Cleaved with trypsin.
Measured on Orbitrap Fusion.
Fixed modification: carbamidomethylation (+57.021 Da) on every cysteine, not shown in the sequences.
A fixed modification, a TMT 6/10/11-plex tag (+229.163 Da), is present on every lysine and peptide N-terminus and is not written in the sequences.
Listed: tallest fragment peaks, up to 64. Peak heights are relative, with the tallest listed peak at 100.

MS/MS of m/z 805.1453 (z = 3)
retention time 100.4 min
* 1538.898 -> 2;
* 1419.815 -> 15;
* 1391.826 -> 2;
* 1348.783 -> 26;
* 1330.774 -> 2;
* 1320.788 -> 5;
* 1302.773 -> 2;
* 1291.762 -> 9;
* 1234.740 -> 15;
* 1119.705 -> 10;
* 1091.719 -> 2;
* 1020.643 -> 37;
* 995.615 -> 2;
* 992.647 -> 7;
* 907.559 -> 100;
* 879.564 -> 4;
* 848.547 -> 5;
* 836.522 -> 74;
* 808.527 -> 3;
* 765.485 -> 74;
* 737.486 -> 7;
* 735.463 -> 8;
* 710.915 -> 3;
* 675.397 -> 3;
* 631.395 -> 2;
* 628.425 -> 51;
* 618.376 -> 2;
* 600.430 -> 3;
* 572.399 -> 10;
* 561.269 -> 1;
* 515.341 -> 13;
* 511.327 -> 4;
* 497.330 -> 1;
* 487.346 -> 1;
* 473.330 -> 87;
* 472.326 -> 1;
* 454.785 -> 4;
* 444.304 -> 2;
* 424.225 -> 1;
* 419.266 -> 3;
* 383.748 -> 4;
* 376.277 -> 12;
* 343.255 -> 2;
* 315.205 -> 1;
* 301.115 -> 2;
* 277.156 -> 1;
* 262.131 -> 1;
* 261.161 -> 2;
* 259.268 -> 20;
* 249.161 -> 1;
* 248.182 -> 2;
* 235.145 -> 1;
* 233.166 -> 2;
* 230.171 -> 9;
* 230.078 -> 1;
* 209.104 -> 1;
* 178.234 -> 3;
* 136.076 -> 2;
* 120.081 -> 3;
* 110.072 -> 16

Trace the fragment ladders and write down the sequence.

From precursor m/z 805.1453 and charge 3+, the neutral mass comes to 2412.414 Da.

y series (read from the C-terminus; start 19.018, water plus a proton):
y1 376.277: +357.259 = K(+229.16)
y2 473.330: +97.053 = P
y3 572.399: +99.069 = V
y4 735.463: +163.064 = Y
y5 848.547: +113.084 = L/I
y6 995.615: +147.068 = F
Spacing between the final y ion and MH+: 1417.81 = an unread stretch

b ions, from the N-terminus, starting at a proton (1.007):
b1 343.255: +342.248 = L/I with the terminal +229.16
b2 444.304: +101.049 = T
b3 515.341: +71.037 = A
b4 628.425: +113.084 = L/I
b5 765.485: +137.060 = H
b6 836.522: +71.037 = A
b7 907.559: +71.037 = A
b8 1020.643: +113.084 = L/I
b9 1119.705: +99.062 = V

b 1119.705 plus y 995.615 differs from the neutral mass plus two protons by 299.11 = an unread stretch

Together the steps give LTALHAALV[299.11]FLYVPK, with each open stretch written as its mass. Leu and Ile weigh the same, so both are written L.

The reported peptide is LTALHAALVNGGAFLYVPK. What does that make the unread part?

- NGGA: calculated 299.123, observed 299.11
The peptide's calculated mass is 2412.430 Da.

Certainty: probable, 90%
Ion assignments:
  376.277 y1 +K
  473.330 y2 +P
  572.399 y3 +V
  735.463 y4 +Y
  848.547 y5 +L
  995.615 y6 +F
  343.255 b1 +L
  444.304 b2 +T
  515.341 b3 +A
  628.425 b4 +L
  765.485 b5 +H
  836.522 b6 +A
  907.559 b7 +A
  1020.643 b8 +L
  1119.705 b9 +V
  497.330 b3-H2O
  1330.774 b12-NH3
  487.346 a3
  600.430 a4
  737.486 a5
  808.527 a6
  879.564 a7
  992.647 a8
  1091.719 a9
  209.104 HA internal
  233.166 FL-CO internal
  249.161 LY-CO internal
  261.161 FL internal
  277.156 LY internal
  424.225 FLY internal
  110.072 H immonium
  120.081 F immonium
  136.076 Y immonium
  230.171 cleaved tag